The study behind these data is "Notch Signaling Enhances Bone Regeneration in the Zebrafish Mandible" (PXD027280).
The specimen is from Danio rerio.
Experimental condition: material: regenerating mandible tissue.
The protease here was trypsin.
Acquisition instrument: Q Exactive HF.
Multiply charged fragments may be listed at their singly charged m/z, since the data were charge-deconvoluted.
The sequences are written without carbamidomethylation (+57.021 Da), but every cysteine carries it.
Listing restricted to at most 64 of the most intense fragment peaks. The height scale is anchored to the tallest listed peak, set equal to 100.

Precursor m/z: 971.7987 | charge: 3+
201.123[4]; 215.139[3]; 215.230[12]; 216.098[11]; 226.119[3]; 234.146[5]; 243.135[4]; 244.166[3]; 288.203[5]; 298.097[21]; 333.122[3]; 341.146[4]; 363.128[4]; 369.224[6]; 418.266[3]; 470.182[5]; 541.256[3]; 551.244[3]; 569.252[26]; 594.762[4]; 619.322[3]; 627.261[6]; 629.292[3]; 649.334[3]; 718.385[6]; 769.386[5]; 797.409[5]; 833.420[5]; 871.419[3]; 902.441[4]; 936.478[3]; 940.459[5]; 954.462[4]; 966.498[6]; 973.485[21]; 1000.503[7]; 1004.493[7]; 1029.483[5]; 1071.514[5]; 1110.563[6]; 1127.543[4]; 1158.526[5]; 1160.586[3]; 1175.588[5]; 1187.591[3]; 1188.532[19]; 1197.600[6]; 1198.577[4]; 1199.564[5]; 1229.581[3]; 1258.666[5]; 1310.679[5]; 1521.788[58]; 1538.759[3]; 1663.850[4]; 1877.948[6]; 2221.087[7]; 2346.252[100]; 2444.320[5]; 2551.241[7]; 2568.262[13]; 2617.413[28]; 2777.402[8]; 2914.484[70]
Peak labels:
1521.788: y13
216.098: b2
2221.087: y20
2551.241: y24
718.385: y6
1197.600: y10
1877.948: y17
288.203: y2
1663.850: y15
363.128: b3
629.292: b7-CH4SO
619.322: y5
1160.586: y21^2
Peptide call: SQM(+15.99)SGSVN(+0.98)VEVDAAPQVDLNHVMAEIR
Confidence: low, 45%
Also possible: SQM(+15.99)SGSVNVEVDAAPQVDLNHVMAEIR as its M+1 isotope (very low, 20%); other (very low, 35%)
The extra dalton could be deamidation or an isotope peak.